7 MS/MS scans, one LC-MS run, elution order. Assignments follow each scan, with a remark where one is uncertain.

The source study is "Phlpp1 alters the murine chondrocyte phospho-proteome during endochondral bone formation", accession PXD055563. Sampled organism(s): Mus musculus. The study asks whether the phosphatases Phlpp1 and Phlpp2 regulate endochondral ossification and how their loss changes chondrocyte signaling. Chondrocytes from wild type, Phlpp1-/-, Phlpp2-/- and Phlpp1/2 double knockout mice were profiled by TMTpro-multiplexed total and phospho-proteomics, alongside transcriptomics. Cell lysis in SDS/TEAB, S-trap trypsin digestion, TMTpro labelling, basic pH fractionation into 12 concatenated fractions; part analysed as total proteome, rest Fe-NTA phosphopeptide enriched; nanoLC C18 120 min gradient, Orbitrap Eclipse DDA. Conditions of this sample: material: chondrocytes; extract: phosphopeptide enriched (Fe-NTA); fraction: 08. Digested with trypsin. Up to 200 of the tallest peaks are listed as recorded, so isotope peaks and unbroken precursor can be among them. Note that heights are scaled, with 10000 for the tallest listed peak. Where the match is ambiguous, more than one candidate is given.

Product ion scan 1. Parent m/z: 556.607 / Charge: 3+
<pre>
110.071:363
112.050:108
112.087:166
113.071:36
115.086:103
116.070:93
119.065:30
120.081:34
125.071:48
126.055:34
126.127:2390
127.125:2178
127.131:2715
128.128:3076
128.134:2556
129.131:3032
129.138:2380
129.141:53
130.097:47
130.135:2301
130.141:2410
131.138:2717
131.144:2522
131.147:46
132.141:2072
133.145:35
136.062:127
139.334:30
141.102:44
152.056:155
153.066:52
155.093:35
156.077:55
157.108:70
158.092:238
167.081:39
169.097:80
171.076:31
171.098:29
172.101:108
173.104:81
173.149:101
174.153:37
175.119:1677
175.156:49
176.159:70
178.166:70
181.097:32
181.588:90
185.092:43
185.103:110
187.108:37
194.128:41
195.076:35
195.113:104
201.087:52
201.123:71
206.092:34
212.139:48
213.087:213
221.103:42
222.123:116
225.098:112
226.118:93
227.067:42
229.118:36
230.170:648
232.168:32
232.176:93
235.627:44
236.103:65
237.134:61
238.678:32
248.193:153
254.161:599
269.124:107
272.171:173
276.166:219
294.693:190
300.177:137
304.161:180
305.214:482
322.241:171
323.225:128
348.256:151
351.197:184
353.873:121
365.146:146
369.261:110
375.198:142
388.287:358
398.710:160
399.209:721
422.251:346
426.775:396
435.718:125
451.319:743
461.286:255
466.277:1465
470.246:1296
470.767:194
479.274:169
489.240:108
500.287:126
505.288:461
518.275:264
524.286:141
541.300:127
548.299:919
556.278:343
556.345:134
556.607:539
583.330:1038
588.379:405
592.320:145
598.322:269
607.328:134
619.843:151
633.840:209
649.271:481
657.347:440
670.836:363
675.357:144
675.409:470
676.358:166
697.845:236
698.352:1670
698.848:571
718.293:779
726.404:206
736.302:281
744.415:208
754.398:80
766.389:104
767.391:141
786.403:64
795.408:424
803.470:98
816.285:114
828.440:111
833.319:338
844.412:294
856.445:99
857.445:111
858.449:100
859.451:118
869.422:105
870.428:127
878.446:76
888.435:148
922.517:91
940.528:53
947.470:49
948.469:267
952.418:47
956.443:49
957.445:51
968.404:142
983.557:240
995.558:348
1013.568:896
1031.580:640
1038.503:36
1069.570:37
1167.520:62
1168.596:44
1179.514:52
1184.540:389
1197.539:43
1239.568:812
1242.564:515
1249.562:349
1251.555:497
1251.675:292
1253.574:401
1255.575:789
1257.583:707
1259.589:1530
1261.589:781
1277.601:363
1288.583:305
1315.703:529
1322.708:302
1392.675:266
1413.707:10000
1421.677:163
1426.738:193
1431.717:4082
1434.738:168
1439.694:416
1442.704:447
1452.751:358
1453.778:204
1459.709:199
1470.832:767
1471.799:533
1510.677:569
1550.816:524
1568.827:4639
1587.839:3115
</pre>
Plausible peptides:
1. [+304.2071]-K[+304.2071]DS[+79.9663]C[+57.0215]NAER | probable, 90%
Modifications: a TMTpro tag on the N-terminus, a TMTpro tag on K1, phosphorylation on S3 and carbamidomethylation on C4; Chemical formula: C52[13C]14H113N16[15N]4O25PS; Bond coverage: 7 of 7; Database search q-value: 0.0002; Species: Mus musculus
Ions assigned: 112.09: imm. R-NH3; 126.13: reporter; 127.13: reporter; 127.13: reporter; 128.13: reporter; 128.13: reporter; 129.13: reporter; 129.14: reporter; 129.14: reporter; 130.14: reporter; 130.14: reporter; 131.14: reporter; 131.14: reporter; 131.15: reporter; 132.14: reporter; 133.15: reporter; 157.11: y1-H2O; 158.09: y1-NH3; 175.12: y1; 304.16: y2; 305.21: cleaved tag; 369.26: b1^2; 375.20: y3; 426.78: b2^2; 461.29: b3-H3PO4^2; 489.24: y4; 541.30: b4-H3PO4^2; 556.61: precursor^3; 598.32: b5-H3PO4^2; 633.84: b6-H3PO4^2; 649.27: y5; 718.29: y6-H3PO4; 833.32: y7-H3PO4

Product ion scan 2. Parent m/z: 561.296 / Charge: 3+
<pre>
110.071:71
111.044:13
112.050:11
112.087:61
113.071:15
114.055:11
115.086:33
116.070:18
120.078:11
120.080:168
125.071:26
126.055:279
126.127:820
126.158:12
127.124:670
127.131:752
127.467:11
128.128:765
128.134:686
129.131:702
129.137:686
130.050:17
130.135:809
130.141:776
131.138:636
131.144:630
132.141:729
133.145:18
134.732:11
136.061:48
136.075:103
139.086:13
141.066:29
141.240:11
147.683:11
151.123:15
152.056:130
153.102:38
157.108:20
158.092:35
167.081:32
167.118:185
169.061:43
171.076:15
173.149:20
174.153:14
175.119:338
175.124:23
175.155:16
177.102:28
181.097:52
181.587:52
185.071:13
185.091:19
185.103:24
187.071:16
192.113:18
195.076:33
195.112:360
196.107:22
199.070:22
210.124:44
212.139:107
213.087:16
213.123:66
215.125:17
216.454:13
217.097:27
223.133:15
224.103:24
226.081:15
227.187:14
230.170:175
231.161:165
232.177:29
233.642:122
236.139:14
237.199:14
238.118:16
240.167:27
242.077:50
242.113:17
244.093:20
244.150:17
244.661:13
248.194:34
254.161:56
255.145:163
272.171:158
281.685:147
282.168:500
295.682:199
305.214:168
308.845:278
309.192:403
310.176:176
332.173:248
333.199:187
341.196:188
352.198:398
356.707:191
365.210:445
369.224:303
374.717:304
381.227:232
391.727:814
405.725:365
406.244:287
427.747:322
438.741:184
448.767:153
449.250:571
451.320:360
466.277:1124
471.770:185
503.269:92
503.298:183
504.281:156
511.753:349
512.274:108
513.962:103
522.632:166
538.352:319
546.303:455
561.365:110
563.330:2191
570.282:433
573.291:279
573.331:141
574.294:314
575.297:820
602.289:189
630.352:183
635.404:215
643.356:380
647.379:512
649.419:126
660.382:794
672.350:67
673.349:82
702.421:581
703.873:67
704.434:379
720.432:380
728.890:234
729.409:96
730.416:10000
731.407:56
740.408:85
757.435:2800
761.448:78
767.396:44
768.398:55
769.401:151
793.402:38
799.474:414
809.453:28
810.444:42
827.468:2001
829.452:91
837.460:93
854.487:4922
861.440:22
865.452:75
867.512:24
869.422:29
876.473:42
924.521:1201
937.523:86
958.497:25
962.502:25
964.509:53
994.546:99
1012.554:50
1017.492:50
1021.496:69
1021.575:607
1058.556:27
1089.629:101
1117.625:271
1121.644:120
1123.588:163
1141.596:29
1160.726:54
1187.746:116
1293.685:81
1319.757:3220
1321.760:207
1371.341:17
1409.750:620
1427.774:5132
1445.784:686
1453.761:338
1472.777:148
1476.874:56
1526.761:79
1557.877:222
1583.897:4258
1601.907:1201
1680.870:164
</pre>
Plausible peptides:
1. [+304.2071]-REGT[+79.9663]PPPPPPPR | confident, 99%
Modifications: a TMTpro tag on the N-terminus and phosphorylation on T4; Chemical formula: C66[13C]7H118N19[15N]2O22P; Bond coverage: 11 of 11; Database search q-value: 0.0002; Species: Mus musculus
Ions assigned: 112.09: imm. R-NH3; 126.13: reporter; 127.12: reporter; 127.13: reporter; 128.13: reporter; 128.13: reporter; 129.13: reporter; 129.14: reporter; 130.14: reporter; 130.14: reporter; 131.14: reporter; 131.14: reporter; 132.14: reporter; 133.15: reporter; 157.11: y1-H2O; 158.09: y1-NH3; 167.12: internal PP-CO; 169.06: internal EG-H2O; 175.12: y1; 187.07: internal EG; 195.11: internal PP; 231.16: b1^2; 233.64: y4^2; 254.16: y2-H2O; 255.15: y2-NH3; 272.17: y2; 282.17: y5^2; 295.68: b2^2; 305.21: cleaved tag; 352.20: y3-NH3; 369.22: y3; 427.75: y8^2; 449.25: y4-NH3; 466.28: y4; 511.75: b6^2; 546.30: y5-NH3; 563.33: y5; 573.33: b2-NH3; 630.35: b3-NH3; 643.36: y6-NH3; 647.38: b3; 660.38: y6; 730.42: b4-H3PO4; 740.41: y7-NH3; 757.44: y7; 827.47: b5-H3PO4; 837.46: y8-NH3; 854.49: y8; 924.52: b6-H3PO4; 937.52: y9-H3PO4; 994.55: y10-H3PO4; 1017.49: y9-H2O; 1021.58: b7-H3PO4; 1123.59: y11-H3PO4

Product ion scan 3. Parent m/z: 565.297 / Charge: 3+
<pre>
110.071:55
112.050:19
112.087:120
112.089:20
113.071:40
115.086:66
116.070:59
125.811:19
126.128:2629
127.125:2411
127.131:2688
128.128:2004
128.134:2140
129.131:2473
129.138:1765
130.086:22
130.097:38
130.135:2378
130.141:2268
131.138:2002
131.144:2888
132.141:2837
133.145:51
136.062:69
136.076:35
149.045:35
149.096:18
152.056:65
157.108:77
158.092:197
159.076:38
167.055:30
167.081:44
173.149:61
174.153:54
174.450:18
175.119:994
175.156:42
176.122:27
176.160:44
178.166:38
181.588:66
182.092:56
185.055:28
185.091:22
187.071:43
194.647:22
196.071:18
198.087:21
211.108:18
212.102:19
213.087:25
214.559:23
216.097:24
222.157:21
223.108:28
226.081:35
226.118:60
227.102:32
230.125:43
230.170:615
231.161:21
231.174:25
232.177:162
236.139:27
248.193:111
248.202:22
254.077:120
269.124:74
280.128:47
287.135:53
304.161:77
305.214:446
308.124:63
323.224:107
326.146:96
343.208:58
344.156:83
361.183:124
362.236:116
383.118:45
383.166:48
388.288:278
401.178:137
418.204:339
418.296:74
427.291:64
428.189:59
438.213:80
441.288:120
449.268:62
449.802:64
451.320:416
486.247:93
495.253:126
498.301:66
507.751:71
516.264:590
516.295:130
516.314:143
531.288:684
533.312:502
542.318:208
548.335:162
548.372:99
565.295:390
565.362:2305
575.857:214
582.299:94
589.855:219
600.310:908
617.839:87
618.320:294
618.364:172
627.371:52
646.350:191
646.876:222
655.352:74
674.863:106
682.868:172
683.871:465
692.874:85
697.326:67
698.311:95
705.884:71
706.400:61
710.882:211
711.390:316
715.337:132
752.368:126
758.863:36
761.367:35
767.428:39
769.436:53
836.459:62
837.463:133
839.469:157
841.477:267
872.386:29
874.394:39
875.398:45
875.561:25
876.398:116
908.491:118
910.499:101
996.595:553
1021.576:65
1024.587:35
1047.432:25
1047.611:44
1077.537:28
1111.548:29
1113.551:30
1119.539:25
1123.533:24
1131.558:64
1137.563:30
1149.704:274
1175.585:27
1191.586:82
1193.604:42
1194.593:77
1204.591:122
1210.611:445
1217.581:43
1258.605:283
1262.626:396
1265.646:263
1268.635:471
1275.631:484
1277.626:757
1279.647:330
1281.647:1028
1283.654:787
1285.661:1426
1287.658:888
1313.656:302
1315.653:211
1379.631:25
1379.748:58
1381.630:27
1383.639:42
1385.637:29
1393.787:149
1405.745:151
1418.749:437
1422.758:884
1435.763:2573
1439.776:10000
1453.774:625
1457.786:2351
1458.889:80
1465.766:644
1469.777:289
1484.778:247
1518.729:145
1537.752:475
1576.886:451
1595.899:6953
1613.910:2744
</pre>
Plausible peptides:
1. [+304.2071]-GSK[+304.2071]DS[+79.9663]LGGER | probable, 90%
Modifications: a TMTpro tag on the N-terminus, a TMTpro tag on K3 and phosphorylation on S5; Chemical formula: C55[13C]14H119N16[15N]4O26P; Bond coverage: 9 of 9; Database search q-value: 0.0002; Species: Mus musculus
Ions assigned: 112.09: imm. R-NH3; 126.13: reporter; 127.13: reporter; 127.13: reporter; 128.13: reporter; 128.13: reporter; 129.13: reporter; 129.14: reporter; 130.14: reporter; 130.14: reporter; 131.14: reporter; 131.14: reporter; 132.14: reporter; 133.15: reporter; 157.11: y1-H2O; 158.09: y1-NH3; 175.12: y1; 176.12: y1+i; 287.14: y2-NH3; 304.16: y2; 305.21: cleaved tag; 344.16: y3-NH3; 361.18: y3; 362.24: b1; 401.18: y4-NH3; 418.20: y4; 441.29: b3^2; 449.27: b2; 531.29: y5; 533.31: b5-H3PO4^2; 565.30: precursor^3; 582.30: b5^2; 589.86: b6-H3PO4^2; 600.31: y6-H3PO4; 617.84: y9-H3PO4^2; 618.36: b7-H3PO4^2; 646.88: b8-H3PO4^2; 715.34: y7-H3PO4; 996.60: b4

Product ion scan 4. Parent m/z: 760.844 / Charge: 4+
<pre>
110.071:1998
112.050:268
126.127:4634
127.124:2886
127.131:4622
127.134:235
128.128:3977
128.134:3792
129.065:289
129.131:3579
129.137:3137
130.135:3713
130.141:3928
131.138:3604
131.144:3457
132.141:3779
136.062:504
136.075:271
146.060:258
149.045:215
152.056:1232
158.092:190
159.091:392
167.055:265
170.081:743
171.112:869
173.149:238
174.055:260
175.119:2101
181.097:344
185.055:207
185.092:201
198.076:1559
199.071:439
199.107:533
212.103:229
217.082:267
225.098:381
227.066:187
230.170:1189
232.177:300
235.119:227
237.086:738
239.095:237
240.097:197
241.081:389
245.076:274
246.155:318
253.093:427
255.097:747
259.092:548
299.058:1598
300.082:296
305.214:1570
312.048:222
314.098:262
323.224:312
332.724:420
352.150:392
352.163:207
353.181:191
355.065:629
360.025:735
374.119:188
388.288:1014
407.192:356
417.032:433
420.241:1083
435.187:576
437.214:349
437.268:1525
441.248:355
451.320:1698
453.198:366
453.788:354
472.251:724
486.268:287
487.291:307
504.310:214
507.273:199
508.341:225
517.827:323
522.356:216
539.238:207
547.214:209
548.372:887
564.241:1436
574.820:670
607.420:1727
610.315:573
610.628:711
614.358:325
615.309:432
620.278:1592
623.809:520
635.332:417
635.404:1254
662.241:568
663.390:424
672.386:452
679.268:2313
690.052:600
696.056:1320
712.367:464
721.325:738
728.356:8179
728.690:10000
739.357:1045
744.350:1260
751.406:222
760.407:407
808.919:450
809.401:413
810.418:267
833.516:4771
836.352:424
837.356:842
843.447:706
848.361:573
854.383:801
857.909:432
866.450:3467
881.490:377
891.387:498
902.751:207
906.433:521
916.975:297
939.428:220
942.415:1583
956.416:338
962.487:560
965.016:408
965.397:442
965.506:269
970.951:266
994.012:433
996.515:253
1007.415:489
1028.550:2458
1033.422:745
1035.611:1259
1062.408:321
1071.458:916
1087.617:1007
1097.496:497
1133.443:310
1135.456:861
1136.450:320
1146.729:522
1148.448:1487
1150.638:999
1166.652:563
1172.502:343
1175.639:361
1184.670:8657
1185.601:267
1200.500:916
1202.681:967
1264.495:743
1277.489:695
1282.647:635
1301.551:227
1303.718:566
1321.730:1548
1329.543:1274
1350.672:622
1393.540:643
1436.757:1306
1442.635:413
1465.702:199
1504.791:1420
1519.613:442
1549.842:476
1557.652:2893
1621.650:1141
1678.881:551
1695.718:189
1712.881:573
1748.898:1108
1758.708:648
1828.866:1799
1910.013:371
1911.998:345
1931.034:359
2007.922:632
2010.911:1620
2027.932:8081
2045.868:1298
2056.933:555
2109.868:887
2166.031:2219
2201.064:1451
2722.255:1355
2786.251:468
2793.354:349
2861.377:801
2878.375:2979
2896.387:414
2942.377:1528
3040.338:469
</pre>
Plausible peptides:
1. [+42.0106]-SSLREEM[+15.9949]DEEELDHPNAS[+79.9663]PEK[+304.2071]R | confident, 99%
Modifications: acetylation on the N-terminus, oxidation on M7, phosphorylation on S18 and a TMTpro tag on K21; Chemical formula: C115[13C]7H196N33[15N]2O51PS; Bond coverage: 14 of 21; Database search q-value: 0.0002; Species: Mus musculus
Ions assigned: 110.07: imm. H; 126.13: reporter; 127.12: reporter; 127.13: reporter; 127.13: reporter; 128.13: reporter; 128.13: reporter; 129.13: reporter; 129.14: reporter; 130.14: reporter; 130.14: reporter; 131.14: reporter; 131.14: reporter; 132.14: reporter; 158.09: y1-NH3; 175.12: y1; 199.07: b2-H2O; 217.08: b2; 305.21: cleaved tag; 374.12: internal DEE; 486.27: b4; 487.29: y6-H3PO4^2; 607.42: y2; 615.31: b5; 744.35: b6; 833.52: y4; 891.39: b7; 942.42: b8-CH4SO; 1071.46: b9-CH4SO; 1087.62: y7-H3PO4; 1135.46: b9; 1136.45: b9+i; 1184.67: y8-H3PO4; 1185.60: y7; 1200.50: b10-CH4SO; 1264.50: b10; 1282.65: y8; 1321.73: y9-H3PO4; 1329.54: b11-CH4SO; 1393.54: b11; 1436.76: y10-H3PO4; 1442.64: b12-CH4SO; 1549.84: y11-H3PO4; 1557.65: b13-CH4SO; 1621.65: b13; 1678.88: y12-H3PO4; 1758.71: b14; 2109.87: b18-H3PO4; 3040.34: precursor

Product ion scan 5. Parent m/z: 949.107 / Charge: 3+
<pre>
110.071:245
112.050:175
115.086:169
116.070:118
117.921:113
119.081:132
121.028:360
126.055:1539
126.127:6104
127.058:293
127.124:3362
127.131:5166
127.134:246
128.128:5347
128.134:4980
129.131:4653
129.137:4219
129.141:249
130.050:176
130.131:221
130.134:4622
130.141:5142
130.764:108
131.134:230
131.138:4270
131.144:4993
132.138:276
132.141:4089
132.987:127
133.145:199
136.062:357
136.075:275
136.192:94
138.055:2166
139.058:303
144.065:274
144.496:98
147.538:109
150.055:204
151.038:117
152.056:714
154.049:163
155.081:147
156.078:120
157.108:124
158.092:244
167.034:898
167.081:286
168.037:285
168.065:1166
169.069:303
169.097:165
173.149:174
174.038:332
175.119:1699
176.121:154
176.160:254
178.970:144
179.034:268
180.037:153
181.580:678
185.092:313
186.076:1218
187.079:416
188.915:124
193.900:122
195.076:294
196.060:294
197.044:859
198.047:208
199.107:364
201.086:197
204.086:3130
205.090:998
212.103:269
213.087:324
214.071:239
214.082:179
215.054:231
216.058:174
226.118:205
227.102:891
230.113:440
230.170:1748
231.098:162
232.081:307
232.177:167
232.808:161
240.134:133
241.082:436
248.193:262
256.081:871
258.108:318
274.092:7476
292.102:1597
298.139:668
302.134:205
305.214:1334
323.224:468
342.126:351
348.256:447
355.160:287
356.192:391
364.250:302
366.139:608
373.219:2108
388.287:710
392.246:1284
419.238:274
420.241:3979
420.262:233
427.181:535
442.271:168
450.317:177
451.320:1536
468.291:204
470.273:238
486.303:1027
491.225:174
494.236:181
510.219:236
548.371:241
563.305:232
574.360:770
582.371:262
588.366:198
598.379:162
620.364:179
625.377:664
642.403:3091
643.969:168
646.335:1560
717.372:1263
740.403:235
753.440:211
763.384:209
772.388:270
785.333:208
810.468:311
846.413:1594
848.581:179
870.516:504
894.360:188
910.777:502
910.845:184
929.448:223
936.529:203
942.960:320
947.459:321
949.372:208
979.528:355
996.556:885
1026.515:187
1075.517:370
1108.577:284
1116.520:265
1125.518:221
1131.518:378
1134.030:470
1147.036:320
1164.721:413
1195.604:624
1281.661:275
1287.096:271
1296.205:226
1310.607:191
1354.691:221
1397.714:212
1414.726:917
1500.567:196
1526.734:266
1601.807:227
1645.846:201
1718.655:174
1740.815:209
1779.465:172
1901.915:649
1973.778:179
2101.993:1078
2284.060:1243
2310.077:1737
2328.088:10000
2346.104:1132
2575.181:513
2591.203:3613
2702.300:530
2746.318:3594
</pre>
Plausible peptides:
1. [+304.2071]-DPEAETQEETTSEGS[+79.9663]IDRIPTR | confident, 98%
Modifications: a TMTpro tag on the N-terminus and phosphorylation on S15; Chemical formula: C107[13C]7H187N30[15N]2O50P; Bond coverage: 12 of 21; Species: Mus musculus
Ions assigned: 126.13: reporter; 127.12: reporter; 127.13: reporter; 127.13: reporter; 128.13: reporter; 128.13: reporter; 129.13: reporter; 129.14: reporter; 129.14: reporter; 130.13: reporter; 130.13: reporter; 130.14: reporter; 131.13: reporter; 131.14: reporter; 131.14: reporter; 132.14: reporter; 132.14: reporter; 133.15: reporter; 157.11: y1-H2O; 158.09: y1-NH3; 175.12: y1; 176.12: y1+i; 298.14: internal PEA; 302.13: internal AET; 305.21: cleaved tag; 356.19: y3-NH3; 373.22: y3; 392.25: a1; 420.24: b1; 427.18: internal PEAE; 468.29: y4-H2O; 470.27: y8-H3PO4^2; 486.30: y4; 563.31: y10-H3PO4^2; 625.38: y5-NH3; 642.40: y5; 646.34: b3; 717.37: b4; 740.40: y6-NH3; 772.39: y14-H3PO4^2; 846.41: b5; 870.52: y7; 929.45: b6-H2O; 947.46: b6; 996.56: y9-H3PO4; 1075.52: b7; 1131.52: b18-H3PO4^2; 1310.61: y11; 1414.73: y13-H3PO4; 1901.92: y17-H3PO4; 2101.99: y19-H3PO4; 2328.09: y21-H3PO4

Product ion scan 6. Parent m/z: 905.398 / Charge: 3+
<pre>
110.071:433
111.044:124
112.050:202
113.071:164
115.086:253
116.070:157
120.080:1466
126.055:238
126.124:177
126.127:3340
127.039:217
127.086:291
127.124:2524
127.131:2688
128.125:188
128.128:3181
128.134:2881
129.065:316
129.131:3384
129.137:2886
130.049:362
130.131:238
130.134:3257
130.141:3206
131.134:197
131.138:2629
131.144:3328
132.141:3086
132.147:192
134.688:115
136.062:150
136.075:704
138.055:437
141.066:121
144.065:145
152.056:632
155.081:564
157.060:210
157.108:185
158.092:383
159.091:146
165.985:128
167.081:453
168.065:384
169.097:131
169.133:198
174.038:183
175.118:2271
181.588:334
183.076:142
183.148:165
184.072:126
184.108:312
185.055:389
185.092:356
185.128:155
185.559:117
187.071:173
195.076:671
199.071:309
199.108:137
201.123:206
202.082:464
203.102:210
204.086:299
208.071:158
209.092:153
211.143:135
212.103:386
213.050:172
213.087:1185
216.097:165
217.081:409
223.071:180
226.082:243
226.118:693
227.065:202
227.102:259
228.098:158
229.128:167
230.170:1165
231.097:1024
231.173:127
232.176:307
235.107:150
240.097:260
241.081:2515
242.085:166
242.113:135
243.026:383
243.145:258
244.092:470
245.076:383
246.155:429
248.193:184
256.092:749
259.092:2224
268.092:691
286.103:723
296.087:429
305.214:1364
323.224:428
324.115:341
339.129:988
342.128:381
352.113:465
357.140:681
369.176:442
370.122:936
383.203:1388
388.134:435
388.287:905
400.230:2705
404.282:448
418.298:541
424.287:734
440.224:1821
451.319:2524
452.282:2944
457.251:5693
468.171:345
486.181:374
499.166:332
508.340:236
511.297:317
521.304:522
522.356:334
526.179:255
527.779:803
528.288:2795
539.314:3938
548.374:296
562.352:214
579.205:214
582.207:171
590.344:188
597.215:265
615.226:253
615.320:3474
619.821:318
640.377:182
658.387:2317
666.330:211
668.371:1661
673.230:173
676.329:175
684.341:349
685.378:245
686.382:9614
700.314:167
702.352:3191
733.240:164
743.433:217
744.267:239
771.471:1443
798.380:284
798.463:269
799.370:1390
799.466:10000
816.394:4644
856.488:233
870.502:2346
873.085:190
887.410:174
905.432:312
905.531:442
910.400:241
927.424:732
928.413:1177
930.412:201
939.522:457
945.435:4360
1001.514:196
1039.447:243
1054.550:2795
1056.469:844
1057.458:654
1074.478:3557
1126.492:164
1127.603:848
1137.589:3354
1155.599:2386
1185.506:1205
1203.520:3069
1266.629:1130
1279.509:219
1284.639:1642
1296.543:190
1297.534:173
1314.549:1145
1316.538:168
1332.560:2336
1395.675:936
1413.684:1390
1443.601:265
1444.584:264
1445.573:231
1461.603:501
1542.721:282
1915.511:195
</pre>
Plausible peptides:
1. [+304.2071]-FSFLAS[+79.9663]DTEEEEENSSAGPGAR | confident, 98%
Modifications: a TMTpro tag on the N-terminus and phosphorylation on S6; Chemical formula: C105[13C]7H170N27[15N]2O47P; Bond coverage: 18 of 21; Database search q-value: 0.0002; Species: Mus musculus
Ions assigned: 120.08: imm. F; 126.12: reporter; 126.13: reporter; 127.09: internal GP-CO; 127.12: reporter; 127.13: reporter; 128.13: reporter; 128.13: reporter; 128.13: reporter; 129.07: internal AG; 129.13: reporter; 129.14: reporter; 130.13: reporter; 130.13: reporter; 130.14: reporter; 131.13: reporter; 131.14: reporter; 131.14: reporter; 132.14: reporter; 132.15: reporter; 155.08: internal GP; 157.11: y1-H2O; 158.09: y1-NH3; 175.12: y1; 184.07: internal NS-H2O; 185.13: internal LA; 199.07: internal DT-H2O; 202.08: internal NS; 203.10: internal TE-CO; 212.10: internal GPG; 213.09: internal TE-H2O; 216.10: internal SAG; 217.08: internal DT; 226.08: internal EN-H2O; 226.12: internal AGP; 229.13: y5^2; 231.10: internal TE; 235.11: internal SF; 241.08: internal EE-H2O; 242.09: internal EE-H2O+i; 244.09: internal EN; 246.16: y2; 259.09: internal EE; 305.21: cleaved tag; 370.12: internal EEE-H2O; 383.20: y4-NH3; 388.13: internal EEE; 400.23: y4; 424.29: a1; 440.22: y5-NH3; 452.28: b1; 457.25: y5; 521.30: b2-H2O; 528.29: y6; 539.31: b2; 615.32: y7; 658.39: a3; 668.37: b3-H2O; 684.34: y8-H2O; 686.38: b3; 702.35: y8; 771.47: a4; 798.38: y9-H2O; 799.37: y9-NH3; 799.47: b4; 816.39: y9; 870.50: b5; 927.42: y10-H2O; 928.41: y10-NH3; 939.52: b6-H3PO4; 945.44: y10; 1039.45: y20-H3PO4^2; 1054.55: b7-H3PO4; 1056.47: y11-H2O; 1057.46: y11-NH3; 1074.48: y11; 1155.60: b8-H3PO4; 1185.51: y12-H2O; 1203.52: y12; 1284.64: b9-H3PO4; 1314.55: y13-H2O; 1332.56: y13; 1413.68: b10-H3PO4; 1443.60: y14-H2O; 1444.58: y14-NH3; 1461.60: y14; 1542.72: b11-H3PO4

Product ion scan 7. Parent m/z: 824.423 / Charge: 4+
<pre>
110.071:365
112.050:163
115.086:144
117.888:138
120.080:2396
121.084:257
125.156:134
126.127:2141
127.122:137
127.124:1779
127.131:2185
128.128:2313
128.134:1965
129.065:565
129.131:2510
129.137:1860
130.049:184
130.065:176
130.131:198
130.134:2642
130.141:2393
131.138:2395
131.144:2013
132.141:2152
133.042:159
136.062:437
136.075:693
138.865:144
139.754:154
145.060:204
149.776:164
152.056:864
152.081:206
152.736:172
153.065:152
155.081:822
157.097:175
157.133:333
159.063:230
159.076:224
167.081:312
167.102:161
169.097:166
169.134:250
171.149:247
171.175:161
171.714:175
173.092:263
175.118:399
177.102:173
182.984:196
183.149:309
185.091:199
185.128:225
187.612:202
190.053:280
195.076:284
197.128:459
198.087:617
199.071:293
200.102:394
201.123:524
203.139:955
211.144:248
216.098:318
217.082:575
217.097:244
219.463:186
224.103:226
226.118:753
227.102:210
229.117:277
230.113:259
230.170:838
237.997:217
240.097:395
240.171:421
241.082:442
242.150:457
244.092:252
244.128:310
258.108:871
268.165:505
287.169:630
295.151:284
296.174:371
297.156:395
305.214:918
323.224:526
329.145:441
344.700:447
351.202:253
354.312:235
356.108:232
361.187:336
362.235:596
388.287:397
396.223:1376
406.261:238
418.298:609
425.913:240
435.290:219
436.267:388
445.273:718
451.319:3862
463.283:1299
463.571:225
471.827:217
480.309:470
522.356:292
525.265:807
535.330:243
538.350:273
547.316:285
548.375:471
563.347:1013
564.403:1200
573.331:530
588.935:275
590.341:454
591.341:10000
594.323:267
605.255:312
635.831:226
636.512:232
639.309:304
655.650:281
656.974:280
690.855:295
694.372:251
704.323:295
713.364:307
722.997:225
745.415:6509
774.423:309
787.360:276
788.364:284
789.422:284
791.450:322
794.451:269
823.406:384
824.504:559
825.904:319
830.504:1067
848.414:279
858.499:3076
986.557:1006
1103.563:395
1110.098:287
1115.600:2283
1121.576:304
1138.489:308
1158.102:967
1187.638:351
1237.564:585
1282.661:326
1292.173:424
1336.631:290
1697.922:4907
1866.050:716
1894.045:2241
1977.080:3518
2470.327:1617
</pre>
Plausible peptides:
1. [+304.2071]-GTQPGLQEAQQVRPVTPSGFSEVVGS[+79.9663]ALA | likely, 80%
2. [+304.2071]-GTQPGLQEAQQVRPVT[+79.9663]PSGFSEVVGSALA | unlikely, 5%
The doubt is over which residue is modified.
Ions assigned (top candidate): 120.08: imm. F; 121.08: imm. F+i; 126.13: reporter; 127.12: reporter; 127.12: reporter; 127.13: reporter; 128.13: reporter; 128.13: reporter; 129.13: reporter; 129.14: reporter; 130.13: reporter; 130.13: reporter; 130.14: reporter; 131.14: reporter; 131.14: reporter; 132.14: reporter; 145.06: internal SG; 155.08: internal PG; 157.10: internal VG; 167.08: internal PS-H2O; 169.13: internal PV-CO; 185.09: internal PS; 185.13: y2-H2O; 197.13: internal PV; 199.07: internal SE-H2O; 200.10: internal AQ; 201.12: internal VT; 203.14: y2; 217.08: internal SE; 226.12: internal QP; 229.12: internal EV; 230.11: internal TQ; 240.10: internal QE-H2O; 242.15: internal LQ; 258.11: internal QE; 268.17: internal PGL; 305.21: cleaved tag; 329.15: internal QEA; 362.24: b1; 396.22: internal QPGL; 435.29: a2; 445.27: b2-H2O; 463.28: b2; 525.27: internal PGLQE; 563.35: a3; 573.33: b3-H2O; 591.34: b3; 605.26: internal PSGFSE; 745.42: b5; 830.50: a6; 858.50: b6; 986.56: b7; 1110.10: b19-NH3^2; 1115.60: b8; 1697.92: b13; 1866.05: a15; 1894.05: b15; 1977.08: b16-H2O